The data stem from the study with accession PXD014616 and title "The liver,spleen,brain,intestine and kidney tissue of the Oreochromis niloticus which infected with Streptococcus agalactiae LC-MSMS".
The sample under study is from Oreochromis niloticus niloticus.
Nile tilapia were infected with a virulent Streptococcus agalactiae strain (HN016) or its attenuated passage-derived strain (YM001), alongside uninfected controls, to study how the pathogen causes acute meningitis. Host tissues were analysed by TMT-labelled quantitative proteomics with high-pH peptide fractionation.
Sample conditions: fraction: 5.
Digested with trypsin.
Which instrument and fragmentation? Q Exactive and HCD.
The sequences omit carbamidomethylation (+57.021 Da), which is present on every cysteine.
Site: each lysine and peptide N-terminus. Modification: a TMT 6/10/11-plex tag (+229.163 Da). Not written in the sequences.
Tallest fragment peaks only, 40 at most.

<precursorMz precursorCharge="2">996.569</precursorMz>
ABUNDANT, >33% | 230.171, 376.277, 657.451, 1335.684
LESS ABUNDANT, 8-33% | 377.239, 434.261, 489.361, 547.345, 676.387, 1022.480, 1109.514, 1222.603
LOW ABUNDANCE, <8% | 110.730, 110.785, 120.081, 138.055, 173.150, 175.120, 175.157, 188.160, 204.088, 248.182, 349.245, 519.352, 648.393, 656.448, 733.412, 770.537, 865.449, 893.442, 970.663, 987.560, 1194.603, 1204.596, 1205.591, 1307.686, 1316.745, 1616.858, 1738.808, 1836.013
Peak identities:
- y4, 657.451
- whole tag, 230.171
- y1, 376.277
- b10, 1335.684
- b9, 1222.603
- b8, 1109.514
- b1, 377.239
- b2, 434.261
- y2, 489.361
- b4, 676.387
- b3, 547.345
- b7, 1022.480
- a1, 349.245
- y5, 770.537
- y10, 1316.745
- a3, 519.352
- a4, 648.393
- immonium F, 120.081
- b9-H2O 13C, 1205.591
- a9, 1194.603
- b5, 733.412
- prec-H2O++, 987.560
- b6, 893.442
- a10, 1307.686
- a6, 865.449
- b13, 1616.858
- b9-H2O, 1204.596
Putative IDs:
1. FGLEGCESLIPALK	confident
Molecular formula: C85[13C]8H152N18[15N]2O25S
Share of listed intensity explained: 89%
Cleavages seen: 12 of 13
Measured neutral mass: 1991.123 Da
Order not fixed by the main ion series: P11-A12